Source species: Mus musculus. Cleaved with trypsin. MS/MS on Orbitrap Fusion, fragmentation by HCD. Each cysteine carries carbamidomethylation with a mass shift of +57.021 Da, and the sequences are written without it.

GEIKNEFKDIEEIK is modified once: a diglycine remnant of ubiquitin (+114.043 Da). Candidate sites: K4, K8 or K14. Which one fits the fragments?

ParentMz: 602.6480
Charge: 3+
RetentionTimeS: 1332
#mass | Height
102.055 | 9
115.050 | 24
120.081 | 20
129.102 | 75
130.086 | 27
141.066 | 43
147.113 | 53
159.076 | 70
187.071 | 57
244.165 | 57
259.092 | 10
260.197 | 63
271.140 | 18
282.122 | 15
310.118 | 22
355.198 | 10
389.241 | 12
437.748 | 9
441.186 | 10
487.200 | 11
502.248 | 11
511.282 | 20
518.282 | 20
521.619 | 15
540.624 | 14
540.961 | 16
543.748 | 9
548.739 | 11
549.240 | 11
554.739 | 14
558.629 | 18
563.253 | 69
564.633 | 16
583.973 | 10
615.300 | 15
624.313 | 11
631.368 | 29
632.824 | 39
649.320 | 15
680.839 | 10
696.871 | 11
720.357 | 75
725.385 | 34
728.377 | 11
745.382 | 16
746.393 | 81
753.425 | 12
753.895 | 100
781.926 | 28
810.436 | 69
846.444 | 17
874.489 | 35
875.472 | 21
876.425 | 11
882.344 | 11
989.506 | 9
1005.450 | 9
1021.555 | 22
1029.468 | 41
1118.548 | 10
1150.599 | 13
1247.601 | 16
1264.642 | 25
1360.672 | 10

K4 carries the modification: GEIK[+114.0429]NEFKDIEEIK. With the modification on K4 there is a fit to y8++ at 511.282, y7 at 874.489 and y8 at 1021.555; with it on K8 there is not. Putting the modification on K4 matches y1 at 147.113, y2 at 260.197 and y6 at 746.393; putting it on K14 does not.

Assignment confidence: 99%
Fragment assignments: 147.113 -> y1, 260.197 -> y2, 389.241 -> y3, 518.282 -> y4, 631.368 -> y5, 746.393 -> y6, 874.489 -> y7, 437.748 -> y7++, 1021.555 -> y8, 511.282 -> y8++, 1150.599 -> y9, 1264.642 -> y10, 632.824 -> y10++, 753.895 -> y11++, 810.436 -> y12++, 540.624 -> y12+++, 187.071 -> b2, 129.102 -> y1-H2O, 130.086 -> y1-NH3, 728.377 -> y6-H2O, 624.313 -> y10-NH3++, 745.382 -> y11-NH3++, 159.076 -> a2, 259.092 -> EE internal, 487.200 -> DIEE internal, 102.055 -> immonium E, 120.081 -> immonium F, 540.961 -> y12+++ iso1